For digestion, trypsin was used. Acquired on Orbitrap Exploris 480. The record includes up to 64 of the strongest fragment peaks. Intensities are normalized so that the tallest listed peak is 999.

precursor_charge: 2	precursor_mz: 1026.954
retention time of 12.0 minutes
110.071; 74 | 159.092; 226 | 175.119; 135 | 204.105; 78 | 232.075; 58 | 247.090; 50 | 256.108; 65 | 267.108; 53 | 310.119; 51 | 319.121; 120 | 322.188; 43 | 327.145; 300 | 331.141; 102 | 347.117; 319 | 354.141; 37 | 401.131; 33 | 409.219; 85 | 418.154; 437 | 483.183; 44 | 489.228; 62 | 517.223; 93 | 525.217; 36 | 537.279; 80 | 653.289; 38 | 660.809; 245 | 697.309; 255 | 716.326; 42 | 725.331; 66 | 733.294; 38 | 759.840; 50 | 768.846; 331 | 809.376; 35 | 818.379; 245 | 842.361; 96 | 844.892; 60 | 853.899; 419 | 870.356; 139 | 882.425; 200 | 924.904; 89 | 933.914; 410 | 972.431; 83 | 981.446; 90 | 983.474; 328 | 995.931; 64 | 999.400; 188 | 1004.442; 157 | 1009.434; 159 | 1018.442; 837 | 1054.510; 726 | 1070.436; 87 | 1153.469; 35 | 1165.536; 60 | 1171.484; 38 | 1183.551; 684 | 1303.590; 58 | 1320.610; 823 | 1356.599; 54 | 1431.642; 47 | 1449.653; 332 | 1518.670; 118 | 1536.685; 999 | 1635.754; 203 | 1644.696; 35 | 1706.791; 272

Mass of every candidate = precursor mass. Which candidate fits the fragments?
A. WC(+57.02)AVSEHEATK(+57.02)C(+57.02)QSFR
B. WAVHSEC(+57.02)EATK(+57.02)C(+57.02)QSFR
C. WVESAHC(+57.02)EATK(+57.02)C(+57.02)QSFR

WC(+57.02)AVSEHEATK(+57.02)C(+57.02)QSFR, option A. Count of matched b and y ions: 30 for A, 16 for B and 16 for C.

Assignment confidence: 0.90
Matched peaks: Imm-H at 110.07, Imm-W at 159.09, y(1)+ at 175.12, internal C(+57.02)A at 232.08, internal EH at 267.11, a(2)+ at 319.12, y(2)+ at 322.19, internal C(+57.02)AV at 331.14, b(2)+ at 347.12, internal SEH at 354.14, y(3)+ at 409.22, b(3)+ at 418.15, internal SEHE at 483.18, a(4)+ at 489.23, b(4)+ at 517.22, y(4)+ at 537.28, y(10)++ at 660.81, y(5)+ at 697.31, y(11)-H2O++ at 716.33, y(11)++ at 725.33, b(6)+ at 733.29, y(12)-H2O++ at 759.84, y(12)++ at 768.85, y(13)-H2O++ at 809.38, y(13)++ at 818.38, a(7)+ at 842.36, y(14)-H2O++ at 844.89, y(14)++ at 853.90, b(7)+ at 870.36, y(6)+ at 882.43, y(15)-H2O++ at 924.90, y(15)++ at 933.91, y(7)+ at 983.47, b(8)+ at 999.40, precursor-NH3++ at 1018.44, y(8)+ at 1054.51, b(9)+ at 1070.44, b(10)-H2O+ at 1153.47, y(9)-H2O+ at 1165.54, b(10)+ at 1171.48, y(9)+ at 1183.55, y(10)-NH3+ at 1303.59, y(10)+ at 1320.61, b(11)+ at 1356.60, y(11)-H2O+ at 1431.64, y(11)+ at 1449.65, y(12)-H2O+ at 1518.67, y(12)+ at 1536.69, y(13)+ at 1635.75, b(13)+ at 1644.70, y(14)+ at 1706.79